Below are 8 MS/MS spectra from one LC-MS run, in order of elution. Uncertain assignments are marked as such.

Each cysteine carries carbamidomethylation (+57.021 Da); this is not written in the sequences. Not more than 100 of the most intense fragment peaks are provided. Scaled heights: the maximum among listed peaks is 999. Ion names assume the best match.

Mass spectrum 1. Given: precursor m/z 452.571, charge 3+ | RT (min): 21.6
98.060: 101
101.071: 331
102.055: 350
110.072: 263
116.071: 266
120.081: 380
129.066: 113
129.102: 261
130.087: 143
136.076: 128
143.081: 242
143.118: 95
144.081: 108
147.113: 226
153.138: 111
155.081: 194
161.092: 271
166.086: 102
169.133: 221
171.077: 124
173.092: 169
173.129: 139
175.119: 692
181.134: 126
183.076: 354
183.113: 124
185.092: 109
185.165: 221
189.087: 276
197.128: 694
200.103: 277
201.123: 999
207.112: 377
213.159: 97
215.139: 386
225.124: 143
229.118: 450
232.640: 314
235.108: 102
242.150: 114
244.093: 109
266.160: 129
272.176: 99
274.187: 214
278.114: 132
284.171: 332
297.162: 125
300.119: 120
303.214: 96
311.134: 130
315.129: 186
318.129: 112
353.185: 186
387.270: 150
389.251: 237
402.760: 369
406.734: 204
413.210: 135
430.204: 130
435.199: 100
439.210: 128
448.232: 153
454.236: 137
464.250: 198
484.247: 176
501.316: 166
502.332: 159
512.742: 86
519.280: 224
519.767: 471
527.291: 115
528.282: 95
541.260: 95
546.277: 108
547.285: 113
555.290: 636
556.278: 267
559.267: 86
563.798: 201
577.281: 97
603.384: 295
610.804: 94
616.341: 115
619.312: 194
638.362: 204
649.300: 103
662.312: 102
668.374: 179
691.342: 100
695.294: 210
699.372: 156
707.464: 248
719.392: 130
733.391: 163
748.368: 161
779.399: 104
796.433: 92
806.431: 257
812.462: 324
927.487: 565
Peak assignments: 101.071 imm(Q) | 102.055 imm(E) | 110.072 imm(H) | 129.102 y1-18 | 130.087 y1-17 | 147.113 y1 | 161.092 a2 | 171.077 b2-18 | 189.087 b2 | 207.112 y3(2+) | 266.160 y2-18 | 284.171 y2 | 300.119 b3-18 | 318.129 b3 | 413.210 y3 | 454.236 y8-17(2+) | 484.247 y4 | 541.260 b5-18 | 555.290 y5 | 559.267 b5 | 668.374 y6 | 779.399 y7-17 | 796.433 y7
Best hit: STELQQIAAEHK selected as M+1, 0.99
Calculated monoisotopic mass: 1353.6888 Da
Matched intensity: 24%

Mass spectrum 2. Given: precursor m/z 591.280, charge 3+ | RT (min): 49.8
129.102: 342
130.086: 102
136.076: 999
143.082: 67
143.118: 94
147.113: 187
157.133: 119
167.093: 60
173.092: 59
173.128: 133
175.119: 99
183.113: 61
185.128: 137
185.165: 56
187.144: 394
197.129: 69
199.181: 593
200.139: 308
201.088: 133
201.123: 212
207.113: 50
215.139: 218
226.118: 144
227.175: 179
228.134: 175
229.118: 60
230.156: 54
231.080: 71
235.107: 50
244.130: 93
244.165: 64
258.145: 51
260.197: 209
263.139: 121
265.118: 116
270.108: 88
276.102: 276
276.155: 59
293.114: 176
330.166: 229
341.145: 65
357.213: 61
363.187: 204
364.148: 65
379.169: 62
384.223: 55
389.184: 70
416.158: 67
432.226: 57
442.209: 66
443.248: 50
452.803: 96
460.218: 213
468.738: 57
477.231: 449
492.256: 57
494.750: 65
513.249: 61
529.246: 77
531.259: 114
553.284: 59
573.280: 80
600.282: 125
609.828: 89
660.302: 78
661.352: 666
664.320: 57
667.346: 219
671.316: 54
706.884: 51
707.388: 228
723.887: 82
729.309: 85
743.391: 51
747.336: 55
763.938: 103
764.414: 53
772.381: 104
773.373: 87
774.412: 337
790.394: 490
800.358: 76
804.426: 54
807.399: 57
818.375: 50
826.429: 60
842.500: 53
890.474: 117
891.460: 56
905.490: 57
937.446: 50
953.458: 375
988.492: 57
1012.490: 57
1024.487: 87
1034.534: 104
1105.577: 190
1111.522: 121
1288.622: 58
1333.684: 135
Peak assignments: 129.102 y1-18 | 130.086 y1-17 | 136.076 imm(Y) | 147.113 y1 | 173.092 y3-18(2+) | 258.145 y2-18 | 276.102 b3 | 276.155 y2 | 363.187 y3 | 364.148 AYE internal | 389.184 b4 | 432.226 a5 | 442.209 b5-18 | 460.218 b5 | 477.231 y4 | 513.249 b6-18 | 531.259 b6 | 660.302 b7 | 661.352 y6 | 747.336 b8 | 772.381 y7-18 | 773.373 y7-17 | 790.394 y7 | 800.358 b9-18 | 818.375 b9 | 953.458 y8 | 1024.487 y9 | 1111.522 y10
Best hit: SGMLAAESAYEALNSEK selected as M+1, 0.99
Calculated monoisotopic mass: 1769.8142 Da
Matched intensity: 41%

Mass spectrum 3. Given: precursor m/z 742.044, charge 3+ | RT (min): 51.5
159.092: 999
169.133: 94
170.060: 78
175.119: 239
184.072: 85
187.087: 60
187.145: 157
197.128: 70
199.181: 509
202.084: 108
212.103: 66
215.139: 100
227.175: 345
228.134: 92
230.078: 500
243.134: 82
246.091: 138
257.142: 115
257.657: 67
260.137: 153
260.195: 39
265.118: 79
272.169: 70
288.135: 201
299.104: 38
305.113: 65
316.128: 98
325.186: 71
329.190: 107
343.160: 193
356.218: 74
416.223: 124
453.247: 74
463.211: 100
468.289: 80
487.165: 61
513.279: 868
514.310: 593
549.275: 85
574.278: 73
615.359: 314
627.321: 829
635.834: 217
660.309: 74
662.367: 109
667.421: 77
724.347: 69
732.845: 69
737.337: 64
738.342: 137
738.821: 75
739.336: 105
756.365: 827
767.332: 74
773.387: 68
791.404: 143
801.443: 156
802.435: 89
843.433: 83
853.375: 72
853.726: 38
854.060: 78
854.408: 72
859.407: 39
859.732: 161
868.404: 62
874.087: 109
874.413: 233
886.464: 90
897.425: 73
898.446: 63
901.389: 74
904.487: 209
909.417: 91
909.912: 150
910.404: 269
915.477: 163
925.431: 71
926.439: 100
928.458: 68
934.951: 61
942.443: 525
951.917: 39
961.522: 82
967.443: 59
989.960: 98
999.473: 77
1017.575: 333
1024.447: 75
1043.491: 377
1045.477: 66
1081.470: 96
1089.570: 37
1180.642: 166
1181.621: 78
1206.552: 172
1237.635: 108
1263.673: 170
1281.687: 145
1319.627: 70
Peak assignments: 159.092 imm(W) | 175.119 y1 | 199.181 a2 | 212.103 PN internal | 215.139 LE-28 internal | 227.175 b2 | 243.134 LE internal | 257.142 y5(2+) | 260.137 TW-28 internal | 265.118 YT internal | 272.169 y2 | 288.135 TW internal | 316.128 WE internal | 329.190 y3 | 356.218 b3 | 416.223 y4 | 463.211 y8-17(2+) | 513.279 y5 | 549.275 PNHSI internal | 627.321 y6 | 738.342 y7-18 | 739.336 y7-17 | 756.365 y7 | 773.387 b7-18 | 791.404 b7 | 886.464 b8-18 | 904.487 b8 | 942.443 y8 | 989.960 y17-18(2+) | 1017.575 b9 | 1043.491 y9 | 1180.642 b10 | 1206.552 y10 | 1263.673 b11-18 | 1281.687 b11 | 1319.627 y11
Best hit: LLEPNHSILYTWENPSGPR selected as M+1, 0.99
Calculated monoisotopic mass: 2222.1120 Da
Matched intensity: 56%

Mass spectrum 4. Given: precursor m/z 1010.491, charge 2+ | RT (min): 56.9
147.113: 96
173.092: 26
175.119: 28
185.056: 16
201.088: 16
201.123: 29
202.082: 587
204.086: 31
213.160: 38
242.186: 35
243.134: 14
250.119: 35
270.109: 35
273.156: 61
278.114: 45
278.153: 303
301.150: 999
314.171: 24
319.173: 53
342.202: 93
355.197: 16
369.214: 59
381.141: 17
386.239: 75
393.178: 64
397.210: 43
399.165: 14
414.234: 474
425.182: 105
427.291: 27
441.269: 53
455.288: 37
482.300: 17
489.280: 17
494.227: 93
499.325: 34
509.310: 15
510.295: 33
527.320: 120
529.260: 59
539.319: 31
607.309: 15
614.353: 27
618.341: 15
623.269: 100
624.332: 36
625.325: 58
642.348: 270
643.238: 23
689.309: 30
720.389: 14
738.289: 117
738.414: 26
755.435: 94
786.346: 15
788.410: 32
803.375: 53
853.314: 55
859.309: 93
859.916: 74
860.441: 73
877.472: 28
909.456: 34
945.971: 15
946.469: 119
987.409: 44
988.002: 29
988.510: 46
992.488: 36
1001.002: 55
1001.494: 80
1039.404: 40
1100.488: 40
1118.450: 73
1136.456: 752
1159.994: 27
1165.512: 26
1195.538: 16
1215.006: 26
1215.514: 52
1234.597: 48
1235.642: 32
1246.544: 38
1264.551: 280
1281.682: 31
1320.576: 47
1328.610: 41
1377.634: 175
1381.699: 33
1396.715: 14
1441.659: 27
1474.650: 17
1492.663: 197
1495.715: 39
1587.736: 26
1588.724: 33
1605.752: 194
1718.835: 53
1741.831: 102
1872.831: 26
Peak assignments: 147.113 y1 | 185.056 b2-17 | 202.082 b2 | 213.160 VI internal | 242.186 IK internal | 273.156 a3 | 278.153 y2 | 301.150 b3 | 342.202 ILD internal | 386.239 a4 | 393.178 y3 | 397.210 b4-17 | 399.165 PWD internal | 414.234 b4 | 441.269 VILD internal | 455.288 ILDI internal | 494.227 y4 | 499.325 a5 | 509.310 b5-18 | 510.295 b5-17 | 527.320 b5 | 614.353 a6 | 623.269 y5 | 624.332 b6-18 | 625.325 b6-17 | 642.348 b6 | 643.238 PWDDE internal | 738.289 y6 | 738.414 b7-17 | 755.435 b7 | 803.375 y13(2+) | 853.314 y7 | 859.916 y14(2+) | 909.456 y15(2+) | 1039.404 y8 | 1118.450 y9-18 | 1136.456 y9 | 1246.544 y10-18 | 1264.551 y10 | 1281.682 b11 | 1377.634 y11 | 1396.715 b12 | 1474.650 y12-18 | 1492.663 y12 | 1587.736 y13-18 | 1588.724 y13-17 | 1605.752 y13 | 1718.835 y14 | 1741.831 b15
Best hit: SNVILDIKPWDDETDMK selected as M+1, 0.99
Calculated monoisotopic mass: 2017.9667 Da
Matched intensity: 77%

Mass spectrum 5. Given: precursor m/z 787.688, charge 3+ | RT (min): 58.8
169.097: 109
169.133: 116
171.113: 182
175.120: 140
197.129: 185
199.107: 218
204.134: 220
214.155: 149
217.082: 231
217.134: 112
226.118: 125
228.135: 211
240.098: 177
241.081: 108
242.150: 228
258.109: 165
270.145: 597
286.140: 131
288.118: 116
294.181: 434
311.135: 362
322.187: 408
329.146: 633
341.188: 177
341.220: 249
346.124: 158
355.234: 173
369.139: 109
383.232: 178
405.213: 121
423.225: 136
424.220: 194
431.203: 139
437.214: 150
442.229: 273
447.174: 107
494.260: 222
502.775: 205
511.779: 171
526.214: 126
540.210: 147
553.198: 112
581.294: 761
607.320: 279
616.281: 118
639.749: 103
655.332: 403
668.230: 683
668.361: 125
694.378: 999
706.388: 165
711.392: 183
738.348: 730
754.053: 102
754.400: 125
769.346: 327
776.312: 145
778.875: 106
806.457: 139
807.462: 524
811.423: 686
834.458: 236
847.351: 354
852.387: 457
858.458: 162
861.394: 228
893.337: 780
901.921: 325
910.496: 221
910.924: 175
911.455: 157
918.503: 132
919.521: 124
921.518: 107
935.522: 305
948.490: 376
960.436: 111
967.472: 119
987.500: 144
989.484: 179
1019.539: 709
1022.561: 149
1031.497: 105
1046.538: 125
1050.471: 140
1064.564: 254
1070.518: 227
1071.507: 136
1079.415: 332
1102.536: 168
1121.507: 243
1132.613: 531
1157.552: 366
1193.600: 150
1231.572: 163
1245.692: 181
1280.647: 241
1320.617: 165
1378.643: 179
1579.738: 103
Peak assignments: 288.118 SAE internal | 294.181 y2 | 346.124 SEE internal | 355.234 QII internal | 405.213 y3-18 | 423.225 y3 | 447.174 b8(2+) | 494.260 y4 | 540.210 b9(2+) | 553.198 b5 | 581.294 y5 | 668.230 b6 | 694.378 y6 | 807.462 y7 | 893.337 b8 | 918.503 y8-17 | 935.522 y8 | 1064.564 y9 | 1079.415 b9 | 1193.600 y10 | 1280.647 y11
Best hit: DDANHDPQWSEEQIISAEFK selected as M+2, 0.99
Calculated monoisotopic mass: 2358.0400 Da
Matched intensity: 28%

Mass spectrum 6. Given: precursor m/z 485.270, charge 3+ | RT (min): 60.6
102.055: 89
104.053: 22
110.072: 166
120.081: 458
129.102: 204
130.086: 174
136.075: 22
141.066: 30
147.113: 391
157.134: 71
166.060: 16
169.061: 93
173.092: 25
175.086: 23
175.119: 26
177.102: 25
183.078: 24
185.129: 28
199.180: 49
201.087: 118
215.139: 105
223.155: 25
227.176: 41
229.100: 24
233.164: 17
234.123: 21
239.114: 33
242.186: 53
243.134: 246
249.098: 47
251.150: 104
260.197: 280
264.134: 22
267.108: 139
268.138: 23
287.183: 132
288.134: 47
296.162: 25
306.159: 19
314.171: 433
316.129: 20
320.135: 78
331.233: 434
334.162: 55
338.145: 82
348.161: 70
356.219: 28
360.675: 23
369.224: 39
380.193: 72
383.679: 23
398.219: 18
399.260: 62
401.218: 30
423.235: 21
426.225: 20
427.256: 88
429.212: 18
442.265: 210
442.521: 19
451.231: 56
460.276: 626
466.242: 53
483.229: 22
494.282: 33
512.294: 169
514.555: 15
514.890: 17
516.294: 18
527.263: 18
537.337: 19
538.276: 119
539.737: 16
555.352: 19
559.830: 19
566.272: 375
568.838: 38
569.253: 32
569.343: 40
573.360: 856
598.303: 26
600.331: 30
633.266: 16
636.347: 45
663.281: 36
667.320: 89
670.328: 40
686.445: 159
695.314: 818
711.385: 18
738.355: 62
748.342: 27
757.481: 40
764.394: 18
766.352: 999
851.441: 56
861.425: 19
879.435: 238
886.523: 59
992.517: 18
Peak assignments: no assignments
Best hit: unidentified

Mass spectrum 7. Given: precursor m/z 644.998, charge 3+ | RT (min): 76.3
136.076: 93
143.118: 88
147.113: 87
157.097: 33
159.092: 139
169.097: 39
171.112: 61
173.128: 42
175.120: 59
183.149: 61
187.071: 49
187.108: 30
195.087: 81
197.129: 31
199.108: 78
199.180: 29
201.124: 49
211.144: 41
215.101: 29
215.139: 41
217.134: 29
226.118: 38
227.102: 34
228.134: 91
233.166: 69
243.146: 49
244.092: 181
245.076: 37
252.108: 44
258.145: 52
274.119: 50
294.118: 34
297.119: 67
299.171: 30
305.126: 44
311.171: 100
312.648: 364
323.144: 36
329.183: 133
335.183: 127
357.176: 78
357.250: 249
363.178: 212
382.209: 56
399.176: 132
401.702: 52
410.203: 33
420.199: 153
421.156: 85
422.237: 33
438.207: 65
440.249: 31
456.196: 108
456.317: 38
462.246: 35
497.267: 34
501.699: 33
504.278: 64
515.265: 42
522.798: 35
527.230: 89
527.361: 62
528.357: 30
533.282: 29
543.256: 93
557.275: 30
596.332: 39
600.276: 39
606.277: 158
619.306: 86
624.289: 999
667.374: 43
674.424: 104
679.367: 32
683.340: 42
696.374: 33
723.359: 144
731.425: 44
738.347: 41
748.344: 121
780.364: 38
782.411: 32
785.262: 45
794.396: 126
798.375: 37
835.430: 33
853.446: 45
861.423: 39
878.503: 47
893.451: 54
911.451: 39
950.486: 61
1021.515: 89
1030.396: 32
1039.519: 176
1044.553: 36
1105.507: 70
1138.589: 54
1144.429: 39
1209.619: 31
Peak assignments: 143.118 GL-28 internal | 157.097 GV internal | 159.092 imm(W) | 169.097 PA internal | 171.112 GL internal | 187.071 b2 | 195.087 GH internal | 197.129 VP internal | 199.108 PT internal | 215.139 TL internal | 226.118 PAG internal | 228.134 AGV internal | 244.092 b3 | 252.108 GHG internal | 299.171 AGVA internal | 312.648 y6(2+) | 323.144 AGHG internal | 329.183 a4 | 357.176 b4 | 363.178 PAGH internal | 399.176 y3 | 420.199 PAGHG internal | 440.249 PTLAG internal | 456.196 y4 | 527.230 y5 | 543.256 b5 | 600.276 b6 | 624.289 y6 | 723.359 y7 | 780.364 b8-18 | 794.396 y8 | 798.375 b8 | 893.451 y9 | 911.451 b9 | 950.486 y10 | 1021.515 y11 | 1039.519 b11 | 1138.589 b12 | 1209.619 b13
Best hit: ADGLWGPTLAGVAVPAGHGW selected as M+1, 0.99
Calculated monoisotopic mass: 1930.9690 Da
Matched intensity: 56%

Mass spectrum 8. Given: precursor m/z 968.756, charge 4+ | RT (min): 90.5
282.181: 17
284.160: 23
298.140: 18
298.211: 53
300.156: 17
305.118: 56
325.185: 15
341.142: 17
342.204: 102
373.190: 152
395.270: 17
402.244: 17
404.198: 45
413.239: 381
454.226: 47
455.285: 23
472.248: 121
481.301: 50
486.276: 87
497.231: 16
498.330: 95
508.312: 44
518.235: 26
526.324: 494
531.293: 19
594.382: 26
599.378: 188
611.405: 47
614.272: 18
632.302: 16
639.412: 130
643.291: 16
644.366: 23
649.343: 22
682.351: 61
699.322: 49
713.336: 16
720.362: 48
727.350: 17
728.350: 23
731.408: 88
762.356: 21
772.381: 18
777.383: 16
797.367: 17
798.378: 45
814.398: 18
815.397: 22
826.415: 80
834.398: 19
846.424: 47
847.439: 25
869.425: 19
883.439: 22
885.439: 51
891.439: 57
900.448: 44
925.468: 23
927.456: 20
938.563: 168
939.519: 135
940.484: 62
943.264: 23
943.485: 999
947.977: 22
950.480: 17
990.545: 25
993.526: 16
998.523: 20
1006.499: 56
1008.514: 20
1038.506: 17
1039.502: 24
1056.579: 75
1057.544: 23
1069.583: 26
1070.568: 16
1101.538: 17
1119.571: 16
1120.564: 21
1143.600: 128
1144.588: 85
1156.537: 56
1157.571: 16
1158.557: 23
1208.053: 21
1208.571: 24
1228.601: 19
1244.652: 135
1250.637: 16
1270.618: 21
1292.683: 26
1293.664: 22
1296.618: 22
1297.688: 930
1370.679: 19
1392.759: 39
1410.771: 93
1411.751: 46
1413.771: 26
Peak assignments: 298.211 LAL internal | 300.156 EIG internal | 325.185 LPN internal | 373.190 b3 | 402.244 y3 | 454.226 LPNE internal | 472.248 y8(2+) | 486.276 b4 | 531.293 y4 | 644.366 y5 | 731.408 y6 | 826.415 b7 | 846.424 y7 | 925.468 y8-18 | 943.485 y8 | 1056.579 y9 | 1143.600 y10 | 1156.537 b10 | 1244.652 y11 | 1292.683 y24-18(2+) | 1370.679 b12
Best hit: LVCLPNEIGCLTSLQTLALSENSLTSLPDSLENLR selected as M+1, 0.85
Calculated monoisotopic mass: 3869.9755 Da
Matched intensity: 32%

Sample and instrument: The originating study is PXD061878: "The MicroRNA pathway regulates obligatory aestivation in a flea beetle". organism=Psylliodes chrysocephalus. Whole bodies of four females pooled, urea/thiourea extraction, chloroform/methanol precipitation, trypsin digestion in RapiGest, C18 StageTip cleanup; nano-LC reversed phase on Q Exactive HF, data-dependent top-10 HCD, label-free quantification in MaxQuant. Sample details: material: whole body, adult females (pool of 4). Enzyme used for proteolysis: trypsin. Fragmentation type: HCD.